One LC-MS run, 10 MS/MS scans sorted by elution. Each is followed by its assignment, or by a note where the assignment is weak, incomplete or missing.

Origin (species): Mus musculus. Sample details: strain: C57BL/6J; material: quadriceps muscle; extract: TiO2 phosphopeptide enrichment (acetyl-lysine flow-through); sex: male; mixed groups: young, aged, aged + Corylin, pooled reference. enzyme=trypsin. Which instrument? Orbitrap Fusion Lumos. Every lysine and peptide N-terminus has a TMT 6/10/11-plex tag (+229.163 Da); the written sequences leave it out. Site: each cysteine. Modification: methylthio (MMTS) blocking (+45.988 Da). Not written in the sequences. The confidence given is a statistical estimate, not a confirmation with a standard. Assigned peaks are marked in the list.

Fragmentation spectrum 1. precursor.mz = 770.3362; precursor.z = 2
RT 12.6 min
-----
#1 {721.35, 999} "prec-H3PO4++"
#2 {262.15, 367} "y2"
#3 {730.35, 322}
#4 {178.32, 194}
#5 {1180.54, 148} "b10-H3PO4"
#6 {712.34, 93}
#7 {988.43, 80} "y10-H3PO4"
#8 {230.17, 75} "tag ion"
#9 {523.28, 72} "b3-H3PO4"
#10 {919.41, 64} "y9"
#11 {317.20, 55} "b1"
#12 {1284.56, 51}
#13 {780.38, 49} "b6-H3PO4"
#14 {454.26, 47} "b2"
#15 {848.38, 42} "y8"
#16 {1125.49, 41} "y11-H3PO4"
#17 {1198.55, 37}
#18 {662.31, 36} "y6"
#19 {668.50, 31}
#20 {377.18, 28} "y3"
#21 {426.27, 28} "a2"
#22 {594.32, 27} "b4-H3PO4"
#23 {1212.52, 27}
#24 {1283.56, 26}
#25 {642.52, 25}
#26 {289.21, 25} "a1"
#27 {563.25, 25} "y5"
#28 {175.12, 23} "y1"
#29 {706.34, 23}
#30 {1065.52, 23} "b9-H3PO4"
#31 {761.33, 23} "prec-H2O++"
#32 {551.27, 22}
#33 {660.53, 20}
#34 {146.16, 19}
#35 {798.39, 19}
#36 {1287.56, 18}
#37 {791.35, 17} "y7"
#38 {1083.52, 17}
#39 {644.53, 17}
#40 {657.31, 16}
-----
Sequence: SHS(ph)AGEVGEDSR
Estimated confidence: 99%

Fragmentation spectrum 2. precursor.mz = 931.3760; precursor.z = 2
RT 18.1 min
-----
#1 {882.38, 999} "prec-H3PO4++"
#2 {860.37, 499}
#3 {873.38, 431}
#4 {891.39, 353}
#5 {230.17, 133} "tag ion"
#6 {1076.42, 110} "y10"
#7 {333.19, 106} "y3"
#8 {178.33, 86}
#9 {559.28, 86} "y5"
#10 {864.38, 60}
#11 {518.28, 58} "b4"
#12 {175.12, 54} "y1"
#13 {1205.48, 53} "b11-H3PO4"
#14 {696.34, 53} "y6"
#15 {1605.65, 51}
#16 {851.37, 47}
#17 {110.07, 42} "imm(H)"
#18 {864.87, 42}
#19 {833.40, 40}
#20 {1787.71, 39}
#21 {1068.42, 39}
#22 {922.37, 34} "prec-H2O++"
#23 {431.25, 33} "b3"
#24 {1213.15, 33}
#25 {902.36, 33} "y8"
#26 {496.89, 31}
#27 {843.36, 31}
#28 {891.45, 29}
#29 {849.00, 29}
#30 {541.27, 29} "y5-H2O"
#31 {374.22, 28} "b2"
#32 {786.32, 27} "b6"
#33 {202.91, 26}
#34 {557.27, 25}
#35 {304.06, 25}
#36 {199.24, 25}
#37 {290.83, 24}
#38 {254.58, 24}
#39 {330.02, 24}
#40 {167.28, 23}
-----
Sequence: GSGSTS(ph)SSGCHPEGTR
Estimated confidence: 60%
Also possible: GSGST(ph)SSSGCHPEGTR (confidence 35%)
These differ only in where the modification sits.

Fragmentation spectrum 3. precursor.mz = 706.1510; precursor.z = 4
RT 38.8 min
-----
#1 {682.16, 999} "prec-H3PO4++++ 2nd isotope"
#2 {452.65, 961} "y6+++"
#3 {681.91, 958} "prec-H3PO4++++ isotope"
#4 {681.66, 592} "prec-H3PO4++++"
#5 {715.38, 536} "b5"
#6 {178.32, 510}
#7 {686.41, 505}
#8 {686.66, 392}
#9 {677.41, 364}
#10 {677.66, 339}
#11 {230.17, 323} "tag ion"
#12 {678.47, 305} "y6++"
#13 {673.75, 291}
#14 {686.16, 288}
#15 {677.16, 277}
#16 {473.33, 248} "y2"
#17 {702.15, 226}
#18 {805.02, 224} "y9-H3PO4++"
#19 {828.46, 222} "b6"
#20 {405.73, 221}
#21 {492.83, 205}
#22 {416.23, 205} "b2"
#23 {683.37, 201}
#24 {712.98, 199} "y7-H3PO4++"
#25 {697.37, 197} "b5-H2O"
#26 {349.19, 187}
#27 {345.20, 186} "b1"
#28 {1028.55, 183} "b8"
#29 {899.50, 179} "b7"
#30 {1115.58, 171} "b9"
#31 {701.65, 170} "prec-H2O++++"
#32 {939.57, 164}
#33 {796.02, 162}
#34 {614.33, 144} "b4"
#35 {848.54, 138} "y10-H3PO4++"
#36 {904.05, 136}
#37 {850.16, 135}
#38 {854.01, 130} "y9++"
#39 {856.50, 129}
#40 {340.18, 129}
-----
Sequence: DAPTTLAESPSS(ph)PKKAPK
Estimated confidence: 95%

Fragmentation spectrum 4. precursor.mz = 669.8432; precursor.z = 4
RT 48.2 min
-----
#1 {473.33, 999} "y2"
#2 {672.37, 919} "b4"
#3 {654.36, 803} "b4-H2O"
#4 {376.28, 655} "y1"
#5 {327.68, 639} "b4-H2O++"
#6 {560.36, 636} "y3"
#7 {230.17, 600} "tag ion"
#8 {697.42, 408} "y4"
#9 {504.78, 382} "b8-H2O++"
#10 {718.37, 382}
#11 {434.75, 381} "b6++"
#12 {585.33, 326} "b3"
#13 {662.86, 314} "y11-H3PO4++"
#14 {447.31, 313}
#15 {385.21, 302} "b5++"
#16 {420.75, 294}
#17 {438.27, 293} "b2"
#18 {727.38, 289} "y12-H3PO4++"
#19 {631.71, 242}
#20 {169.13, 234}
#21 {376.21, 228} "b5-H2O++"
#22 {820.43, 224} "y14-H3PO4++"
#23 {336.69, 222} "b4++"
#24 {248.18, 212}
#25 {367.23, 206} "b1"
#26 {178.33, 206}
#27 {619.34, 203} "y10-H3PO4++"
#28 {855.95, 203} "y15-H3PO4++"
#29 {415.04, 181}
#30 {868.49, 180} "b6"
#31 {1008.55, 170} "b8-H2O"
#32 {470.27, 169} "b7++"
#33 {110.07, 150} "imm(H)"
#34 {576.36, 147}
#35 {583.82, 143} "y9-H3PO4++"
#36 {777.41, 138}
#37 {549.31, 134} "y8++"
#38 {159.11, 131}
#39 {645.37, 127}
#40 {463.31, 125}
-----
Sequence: HAFSPVASVESAS(ph)GETLHSPK
Estimated confidence: 85%
Also possible: HAFSPVASVESASGET(ph)LHSPK (confidence 5%)
These differ only in where the modification sits.

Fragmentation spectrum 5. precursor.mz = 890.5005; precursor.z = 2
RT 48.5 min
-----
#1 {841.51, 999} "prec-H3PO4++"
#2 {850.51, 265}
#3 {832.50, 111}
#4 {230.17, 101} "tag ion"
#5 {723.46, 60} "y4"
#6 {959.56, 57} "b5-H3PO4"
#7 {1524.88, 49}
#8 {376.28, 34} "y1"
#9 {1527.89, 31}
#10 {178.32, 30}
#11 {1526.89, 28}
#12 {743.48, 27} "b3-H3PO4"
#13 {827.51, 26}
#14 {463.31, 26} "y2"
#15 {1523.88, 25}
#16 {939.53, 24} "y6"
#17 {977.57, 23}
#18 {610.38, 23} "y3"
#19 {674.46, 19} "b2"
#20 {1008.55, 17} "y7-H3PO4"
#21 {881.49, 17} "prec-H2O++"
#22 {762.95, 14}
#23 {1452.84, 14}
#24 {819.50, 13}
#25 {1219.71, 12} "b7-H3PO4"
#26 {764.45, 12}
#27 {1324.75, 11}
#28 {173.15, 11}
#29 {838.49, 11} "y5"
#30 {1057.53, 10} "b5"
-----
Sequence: SKS(ph)TDIFSK
Estimated confidence: 95%

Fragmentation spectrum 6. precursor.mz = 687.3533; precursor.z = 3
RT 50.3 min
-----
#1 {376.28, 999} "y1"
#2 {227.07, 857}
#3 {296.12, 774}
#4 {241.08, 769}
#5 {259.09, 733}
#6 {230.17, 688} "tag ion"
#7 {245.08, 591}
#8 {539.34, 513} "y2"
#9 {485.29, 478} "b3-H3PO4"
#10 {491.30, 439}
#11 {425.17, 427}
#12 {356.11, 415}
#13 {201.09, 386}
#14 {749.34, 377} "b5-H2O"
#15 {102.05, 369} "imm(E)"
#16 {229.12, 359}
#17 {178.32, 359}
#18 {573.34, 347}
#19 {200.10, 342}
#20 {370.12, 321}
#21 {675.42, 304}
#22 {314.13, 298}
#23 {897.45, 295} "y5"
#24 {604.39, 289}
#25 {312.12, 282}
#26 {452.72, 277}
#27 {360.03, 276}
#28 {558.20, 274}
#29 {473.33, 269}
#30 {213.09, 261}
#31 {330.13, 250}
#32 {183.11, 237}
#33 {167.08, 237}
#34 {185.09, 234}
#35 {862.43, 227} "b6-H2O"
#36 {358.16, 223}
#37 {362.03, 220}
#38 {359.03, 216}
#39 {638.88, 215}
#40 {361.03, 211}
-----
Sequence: ATT(ph)PSLPSVDNEYK
Estimated confidence: 70%
Also possible: AT(ph)TPSLPSVDNEYK (confidence 15%)
These differ only in where the modification sits.

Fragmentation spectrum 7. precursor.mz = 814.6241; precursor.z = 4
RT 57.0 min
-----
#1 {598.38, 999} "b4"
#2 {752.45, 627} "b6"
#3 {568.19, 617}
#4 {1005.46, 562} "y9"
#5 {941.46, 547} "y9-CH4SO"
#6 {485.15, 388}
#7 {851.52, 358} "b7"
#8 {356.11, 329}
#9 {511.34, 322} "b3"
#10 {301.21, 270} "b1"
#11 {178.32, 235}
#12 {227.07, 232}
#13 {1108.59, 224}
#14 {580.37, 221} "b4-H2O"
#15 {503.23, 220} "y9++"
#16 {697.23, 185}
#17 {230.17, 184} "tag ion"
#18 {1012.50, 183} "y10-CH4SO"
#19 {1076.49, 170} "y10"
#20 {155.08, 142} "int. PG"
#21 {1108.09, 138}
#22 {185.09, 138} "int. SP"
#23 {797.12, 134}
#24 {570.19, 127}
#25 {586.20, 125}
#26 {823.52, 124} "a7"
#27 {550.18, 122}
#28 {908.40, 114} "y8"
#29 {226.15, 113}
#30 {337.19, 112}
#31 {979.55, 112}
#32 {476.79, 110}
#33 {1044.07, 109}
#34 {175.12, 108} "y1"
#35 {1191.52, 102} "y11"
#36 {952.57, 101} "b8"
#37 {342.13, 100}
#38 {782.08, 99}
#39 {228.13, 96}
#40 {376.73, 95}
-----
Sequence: APLSPGVTTT(ph)LTDDEDAADAPGTFSM(ox)GHR
Estimated confidence: 35%
Also possible: APLSPGVTTTLT(ph)DDEDAADAPGTFSM(ox)GHR (confidence 30%); APLSPGVTT(ph)TLTDDEDAADAPGTFSM(ox)GHR (confidence 25%)
These differ only in where the modification sits.

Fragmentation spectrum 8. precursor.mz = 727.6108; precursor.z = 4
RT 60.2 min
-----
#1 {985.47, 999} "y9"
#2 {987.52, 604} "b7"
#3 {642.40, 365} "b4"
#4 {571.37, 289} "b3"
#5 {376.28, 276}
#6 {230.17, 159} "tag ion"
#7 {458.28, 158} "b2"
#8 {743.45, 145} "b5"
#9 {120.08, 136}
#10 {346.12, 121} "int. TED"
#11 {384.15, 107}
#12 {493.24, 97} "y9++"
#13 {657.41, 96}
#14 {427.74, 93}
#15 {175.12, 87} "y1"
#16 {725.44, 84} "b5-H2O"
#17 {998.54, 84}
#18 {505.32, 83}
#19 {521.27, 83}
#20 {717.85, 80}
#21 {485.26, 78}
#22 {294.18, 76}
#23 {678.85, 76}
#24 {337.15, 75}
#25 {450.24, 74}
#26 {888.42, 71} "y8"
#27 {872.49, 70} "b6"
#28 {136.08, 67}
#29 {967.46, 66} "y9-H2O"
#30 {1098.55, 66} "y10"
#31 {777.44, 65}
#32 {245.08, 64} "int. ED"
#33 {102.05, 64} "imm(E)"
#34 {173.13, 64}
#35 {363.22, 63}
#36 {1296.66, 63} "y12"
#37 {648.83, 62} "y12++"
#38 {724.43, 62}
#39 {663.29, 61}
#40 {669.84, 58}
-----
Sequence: EVIATEDVASLSS(ph)PTLPSSSLSHDR
Estimated confidence: 55%
Also possible: EVIATEDVAS(ph)LSSPTLPSSSLSHDR (confidence 15%); EVIATEDVASLS(ph)SPTLPSSSLSHDR (confidence 15%)
These differ only in where the modification sits.

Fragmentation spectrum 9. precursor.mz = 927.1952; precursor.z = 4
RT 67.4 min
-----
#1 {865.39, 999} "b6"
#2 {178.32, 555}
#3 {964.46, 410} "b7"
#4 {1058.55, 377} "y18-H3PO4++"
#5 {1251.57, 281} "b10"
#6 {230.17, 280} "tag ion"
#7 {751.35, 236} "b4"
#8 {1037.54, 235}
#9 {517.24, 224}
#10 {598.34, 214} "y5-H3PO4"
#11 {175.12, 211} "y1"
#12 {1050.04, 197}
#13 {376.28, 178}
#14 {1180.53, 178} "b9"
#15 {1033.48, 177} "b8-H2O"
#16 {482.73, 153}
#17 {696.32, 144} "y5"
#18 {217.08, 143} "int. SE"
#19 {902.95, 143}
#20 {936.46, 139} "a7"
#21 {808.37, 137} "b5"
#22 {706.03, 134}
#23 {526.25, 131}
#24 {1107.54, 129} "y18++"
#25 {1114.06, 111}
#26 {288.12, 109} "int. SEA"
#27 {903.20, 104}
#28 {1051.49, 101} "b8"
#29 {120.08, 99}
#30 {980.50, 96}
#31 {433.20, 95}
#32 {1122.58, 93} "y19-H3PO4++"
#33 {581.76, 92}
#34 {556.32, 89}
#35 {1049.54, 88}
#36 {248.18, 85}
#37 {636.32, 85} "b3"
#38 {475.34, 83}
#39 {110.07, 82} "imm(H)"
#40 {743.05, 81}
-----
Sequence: YENDGGVSEAIQPENDIDRILLSHDS(ph)PTRR
Estimated confidence: 60%
Also possible: YENDGGVSEAIQPENDIDRILLSHDSPT(ph)RR (confidence 30%)
These differ only in where the modification sits.

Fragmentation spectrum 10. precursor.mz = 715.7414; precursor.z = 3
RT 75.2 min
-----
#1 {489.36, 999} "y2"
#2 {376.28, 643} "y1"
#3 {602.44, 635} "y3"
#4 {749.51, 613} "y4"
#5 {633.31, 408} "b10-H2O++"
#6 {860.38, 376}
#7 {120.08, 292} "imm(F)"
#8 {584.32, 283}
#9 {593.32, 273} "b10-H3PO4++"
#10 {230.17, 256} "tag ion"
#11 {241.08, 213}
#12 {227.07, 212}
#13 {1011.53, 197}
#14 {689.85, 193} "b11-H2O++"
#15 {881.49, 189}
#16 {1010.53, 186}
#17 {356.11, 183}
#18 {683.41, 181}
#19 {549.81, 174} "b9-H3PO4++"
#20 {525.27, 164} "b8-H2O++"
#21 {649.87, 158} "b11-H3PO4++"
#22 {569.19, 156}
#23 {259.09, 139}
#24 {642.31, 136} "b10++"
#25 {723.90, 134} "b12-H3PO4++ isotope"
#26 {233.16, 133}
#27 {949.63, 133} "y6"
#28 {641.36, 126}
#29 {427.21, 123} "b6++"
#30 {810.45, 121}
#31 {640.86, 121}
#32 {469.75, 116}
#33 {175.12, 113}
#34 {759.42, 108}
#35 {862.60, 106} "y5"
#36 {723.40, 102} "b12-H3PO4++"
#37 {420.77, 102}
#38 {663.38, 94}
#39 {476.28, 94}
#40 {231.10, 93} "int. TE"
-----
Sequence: RVSS(ph)GGLTESLFILK
Estimated confidence: 60%
Also possible: RVS(ph)SGGLTESLFILK (confidence 30%); RVSSGGLT(ph)ESLFILK (confidence 10%)
These differ only in where the modification sits.